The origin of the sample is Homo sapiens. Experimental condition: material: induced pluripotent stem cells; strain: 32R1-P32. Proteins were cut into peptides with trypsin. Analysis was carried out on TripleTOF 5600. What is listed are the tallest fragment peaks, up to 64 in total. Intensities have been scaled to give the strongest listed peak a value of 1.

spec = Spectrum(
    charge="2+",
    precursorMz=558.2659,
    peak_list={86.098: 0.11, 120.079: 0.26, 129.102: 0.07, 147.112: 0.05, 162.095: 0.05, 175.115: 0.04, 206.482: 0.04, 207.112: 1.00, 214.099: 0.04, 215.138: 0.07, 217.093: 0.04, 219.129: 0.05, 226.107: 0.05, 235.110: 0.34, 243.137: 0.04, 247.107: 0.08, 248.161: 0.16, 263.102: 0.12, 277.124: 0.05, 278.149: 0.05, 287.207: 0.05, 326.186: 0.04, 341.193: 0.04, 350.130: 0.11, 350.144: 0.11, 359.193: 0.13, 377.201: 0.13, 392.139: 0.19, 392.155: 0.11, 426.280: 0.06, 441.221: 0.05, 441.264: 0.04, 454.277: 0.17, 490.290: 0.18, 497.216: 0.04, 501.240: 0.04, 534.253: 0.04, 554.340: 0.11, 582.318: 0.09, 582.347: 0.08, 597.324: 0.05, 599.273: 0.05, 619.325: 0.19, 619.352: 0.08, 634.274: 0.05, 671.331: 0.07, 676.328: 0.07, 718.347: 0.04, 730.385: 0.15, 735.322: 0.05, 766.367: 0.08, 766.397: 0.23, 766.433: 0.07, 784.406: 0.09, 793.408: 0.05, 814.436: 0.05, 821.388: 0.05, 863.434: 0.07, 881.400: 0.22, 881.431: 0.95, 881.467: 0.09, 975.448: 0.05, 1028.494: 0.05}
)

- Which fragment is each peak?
  m/z 86.098: L/I immonium
m/z 120.079: F immonium
m/z 129.102: y1-H2O
m/z 147.112: y1
m/z 207.112: a2
m/z 217.093: b2-H2O
m/z 235.110: b2
m/z 248.161: y2
m/z 263.102: int FD
m/z 350.130: b3
m/z 359.193: y3-H2O
m/z 377.201: y3
m/z 441.221: y7++
m/z 490.290: y4
m/z 619.325: y5
m/z 766.397: y6
m/z 881.431: y7
m/z 1028.494: y8

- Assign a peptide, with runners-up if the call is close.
  SFDFEIETK
ID confidence: 99%

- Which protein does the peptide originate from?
  FACT complex subunit SSRP1 (SSRP1, Q08945), residues 388 to 396.

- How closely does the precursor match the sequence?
  Since the calculated m/z is 558.2664, the error works out to -0.9 ppm.